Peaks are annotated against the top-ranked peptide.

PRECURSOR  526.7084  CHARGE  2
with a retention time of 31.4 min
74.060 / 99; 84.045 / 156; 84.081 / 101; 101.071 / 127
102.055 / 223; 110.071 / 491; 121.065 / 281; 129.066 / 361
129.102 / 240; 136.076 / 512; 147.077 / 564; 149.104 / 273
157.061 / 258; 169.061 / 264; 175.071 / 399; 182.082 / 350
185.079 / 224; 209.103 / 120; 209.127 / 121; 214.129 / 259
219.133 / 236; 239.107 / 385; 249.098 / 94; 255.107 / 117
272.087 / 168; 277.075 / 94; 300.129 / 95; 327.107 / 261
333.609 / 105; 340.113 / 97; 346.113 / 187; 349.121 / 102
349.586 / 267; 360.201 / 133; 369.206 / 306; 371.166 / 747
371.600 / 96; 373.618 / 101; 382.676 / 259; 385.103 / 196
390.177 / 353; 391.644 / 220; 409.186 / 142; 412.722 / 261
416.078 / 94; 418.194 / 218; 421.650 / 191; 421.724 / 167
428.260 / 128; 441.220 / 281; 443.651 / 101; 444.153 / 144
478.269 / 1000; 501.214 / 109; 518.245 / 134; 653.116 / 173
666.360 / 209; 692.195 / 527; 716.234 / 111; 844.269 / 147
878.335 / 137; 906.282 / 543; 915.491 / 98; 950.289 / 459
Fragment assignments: y(1) +Y 182.08, y(3) +HA 390.18, b(2) +SS 175.07, y(4)-NH3 501.21, b(2)-H2O 157.06, b(3)-H2O 272.09, b(7)-H2O++ 391.64, a(2) 147.08, imm(Q-NH3) 84.05, imm(Q) 101.07, imm(H) 110.07, imm(Y) 136.08
First choice: SSDNMQHAY
Confidence in the match: almost certain
PTMs: none
Theoretical neutral mass: 1051.4029 Da
Mass error: -0.6 ppm
Intensity explained: 24%
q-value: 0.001
Protein match: 5-azacytidine-induced protein 2 (AZI2, Q9H6S1)
Location: 215-223
Organism: Homo sapiens
Residues whose order the peaks leave open: D3-Q6, H7-A8

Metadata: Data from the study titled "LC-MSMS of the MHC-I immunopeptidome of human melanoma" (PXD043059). Organism of origin: Homo sapiens. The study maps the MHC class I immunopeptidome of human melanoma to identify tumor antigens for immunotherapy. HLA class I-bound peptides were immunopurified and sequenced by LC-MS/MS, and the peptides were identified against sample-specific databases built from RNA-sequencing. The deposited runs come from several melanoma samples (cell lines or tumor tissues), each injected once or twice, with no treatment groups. The sample: extract: MHC class I immunoprecipitated peptides. The peptides under study were measured in the absence of a protease digestion step. The data come from orbitrap.